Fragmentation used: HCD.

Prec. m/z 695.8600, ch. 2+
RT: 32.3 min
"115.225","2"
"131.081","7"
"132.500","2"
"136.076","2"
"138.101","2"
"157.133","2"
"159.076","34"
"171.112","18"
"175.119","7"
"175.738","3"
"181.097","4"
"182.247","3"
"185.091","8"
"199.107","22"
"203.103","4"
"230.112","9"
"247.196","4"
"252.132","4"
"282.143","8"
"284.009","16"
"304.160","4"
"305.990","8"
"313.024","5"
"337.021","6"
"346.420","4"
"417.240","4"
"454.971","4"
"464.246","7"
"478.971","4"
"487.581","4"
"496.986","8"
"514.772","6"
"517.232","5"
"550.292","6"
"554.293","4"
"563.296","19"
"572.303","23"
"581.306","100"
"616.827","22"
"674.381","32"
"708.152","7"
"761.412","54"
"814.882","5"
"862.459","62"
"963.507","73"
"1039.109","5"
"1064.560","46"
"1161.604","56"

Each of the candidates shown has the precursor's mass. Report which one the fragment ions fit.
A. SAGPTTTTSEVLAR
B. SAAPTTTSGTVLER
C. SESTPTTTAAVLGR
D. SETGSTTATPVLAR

B; SAAPTTTSGTVLER.

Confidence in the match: 99%
Peak assignments: 581.306 (y(11)^2) | 963.507 (y(9)) | 862.459 (y(8)) | 1161.604 (y(11)) | 761.412 (y(7)) | 1064.560 (y(10)) | 159.076 (b(2)) | 674.381 (y(6)) | 572.303 (y(11)-18^2) | 199.107 (internal PT) | 616.827 (y(12)^2) | 171.112 (internal PT-28) | 230.112 (b(3)) | 185.091 (internal TT-18) | 131.081 (a(2)) | 175.119 (y(1)) | 203.103 (internal TT) | 417.240 (y(3)) | 181.097 (internal PT-18) | 304.160 (y(2))